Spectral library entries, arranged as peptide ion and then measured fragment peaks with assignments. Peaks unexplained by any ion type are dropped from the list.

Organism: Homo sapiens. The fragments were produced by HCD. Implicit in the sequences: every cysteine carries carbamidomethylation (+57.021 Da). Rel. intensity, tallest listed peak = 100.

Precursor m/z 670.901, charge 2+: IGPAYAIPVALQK
127.087  7 internal GP-CO
129.102  5 y1-H2O
136.076  6 immonium Y
141.102  16 internal PA-CO
155.081  10 internal GP
169.097  27 internal PA
169.133  11 internal PV-CO
197.128  12 internal PV
207.113  3 internal AY-CO
226.118  19 internal GPA
235.107  5 internal AY
242.150  4 internal LQ
257.160  7 y2-H2O
258.144  10 y2-NH3
268.165  28 b3
275.172  12 y2
311.207  11 a4
332.160  20 internal PAY
339.202  8 b4
381.249  14 internal AIPV
388.255  12 y3
389.181  6 internal GPAY
403.197  25 internal PAYA
459.293  17 y4
474.271  7 a5
502.267  4 b5
509.308  14 internal PVALQ
516.279  6 internal PAYAI
545.307  9 a6
555.292  3 b6-H2O
573.301  9 b6
638.389  4 y6-NH3
655.413  100 y6
768.498  21 y7
839.534  27 y8
1002.597  22 y9
1073.632  7 y10
Assignment confidence: very strong